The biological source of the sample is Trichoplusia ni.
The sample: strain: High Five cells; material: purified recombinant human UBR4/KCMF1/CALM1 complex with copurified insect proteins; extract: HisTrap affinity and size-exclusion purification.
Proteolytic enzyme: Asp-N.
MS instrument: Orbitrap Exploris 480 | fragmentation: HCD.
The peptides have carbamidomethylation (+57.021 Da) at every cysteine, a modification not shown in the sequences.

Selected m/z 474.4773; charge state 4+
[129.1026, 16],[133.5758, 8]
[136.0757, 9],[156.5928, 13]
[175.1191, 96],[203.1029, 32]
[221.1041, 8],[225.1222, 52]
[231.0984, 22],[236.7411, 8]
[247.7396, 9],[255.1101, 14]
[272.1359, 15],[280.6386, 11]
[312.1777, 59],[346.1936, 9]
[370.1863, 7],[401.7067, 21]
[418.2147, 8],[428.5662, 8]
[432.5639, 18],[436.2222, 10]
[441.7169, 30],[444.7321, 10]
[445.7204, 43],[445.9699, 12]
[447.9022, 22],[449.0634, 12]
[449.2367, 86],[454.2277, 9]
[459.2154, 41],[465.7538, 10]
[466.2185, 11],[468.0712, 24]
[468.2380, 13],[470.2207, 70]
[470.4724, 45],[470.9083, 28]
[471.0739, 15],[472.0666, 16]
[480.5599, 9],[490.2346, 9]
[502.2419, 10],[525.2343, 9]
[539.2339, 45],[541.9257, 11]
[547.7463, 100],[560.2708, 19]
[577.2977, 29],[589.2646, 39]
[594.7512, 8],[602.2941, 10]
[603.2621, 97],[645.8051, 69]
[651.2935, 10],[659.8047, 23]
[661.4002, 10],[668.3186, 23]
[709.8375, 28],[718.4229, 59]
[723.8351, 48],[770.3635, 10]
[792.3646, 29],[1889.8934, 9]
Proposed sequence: DRLTCRDCQLQHHR (99%)
Mods: only the fixed ones
Molecular formula: C74H123N31O24S2
Calculated monoisotopic mass: 1893.8799 Da
Error: +0.1 ppm
Share of listed intensity explained: 54%
Bonds covered: 10 of 13
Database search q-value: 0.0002
Stretches of unproven order: L3-R6
Labelled peaks:
156.5928,y2++
175.1191,y1
225.1222,y3++
255.1101,b2-NH3
272.1359,b2
280.6386,y4-NH3++
312.1777,y2
401.7067,b6++
445.7204,y13++++
445.9699,y13++++ 13C
449.2367,y3
459.2154,b7++
470.2207,parent-NH3++++
470.4724,parent-NH3++++ 13C
539.2339,b8++
541.9257,y12+++
560.2708,y4-NH3
577.2977,y4
594.7512,b9-NH3++
603.2621,b9++
651.2935,b10-NH3++
659.8047,b10++
723.8351,b11++
792.3646,b12++